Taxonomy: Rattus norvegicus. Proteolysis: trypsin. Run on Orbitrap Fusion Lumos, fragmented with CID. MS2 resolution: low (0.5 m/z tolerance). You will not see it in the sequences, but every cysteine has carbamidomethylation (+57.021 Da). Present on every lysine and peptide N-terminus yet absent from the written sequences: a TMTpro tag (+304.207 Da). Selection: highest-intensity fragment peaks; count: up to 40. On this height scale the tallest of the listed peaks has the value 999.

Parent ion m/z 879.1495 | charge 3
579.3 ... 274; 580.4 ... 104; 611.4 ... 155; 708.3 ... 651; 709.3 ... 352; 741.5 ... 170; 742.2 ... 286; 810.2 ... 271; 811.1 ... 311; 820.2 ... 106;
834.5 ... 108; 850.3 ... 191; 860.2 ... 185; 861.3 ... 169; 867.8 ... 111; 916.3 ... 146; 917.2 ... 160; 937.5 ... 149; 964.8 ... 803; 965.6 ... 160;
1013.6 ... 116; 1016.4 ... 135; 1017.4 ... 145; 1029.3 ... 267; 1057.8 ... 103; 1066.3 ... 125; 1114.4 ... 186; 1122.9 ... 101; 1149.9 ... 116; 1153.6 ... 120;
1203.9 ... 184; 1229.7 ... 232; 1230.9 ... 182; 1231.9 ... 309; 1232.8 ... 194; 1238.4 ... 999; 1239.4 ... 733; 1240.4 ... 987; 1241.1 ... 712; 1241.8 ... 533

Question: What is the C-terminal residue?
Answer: Arginine, i.e. R.

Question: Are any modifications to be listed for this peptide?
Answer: No, none to report.

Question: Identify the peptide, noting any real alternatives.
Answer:
#1 SLSQNYGVLKNDEGIAYR (0.99)

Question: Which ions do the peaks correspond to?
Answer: {"579.3": "y5", "580.4": "y5 isotope", "708.3": "y6", "709.3": "y6 isotope", "742.2": "y10++", "820.2": "y12++", "834.5": "b5", "850.3": "b10++", "937.5": "y8", "964.8": "b12++", "1029.3": "b13++", "1057.8": "b14++", "1066.3": "y16++", "1122.9": "y17++", "1149.9": "b16++", "1153.6": "b8"}

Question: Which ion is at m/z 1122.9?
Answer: The ion at m/z 1122.9 is y17++, corresponding to the last 17 residues (LSQNYGVLKNDEGIAYR), charge 2+.

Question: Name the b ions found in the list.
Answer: b5, b8, b10, b12, b13, b14 and b16.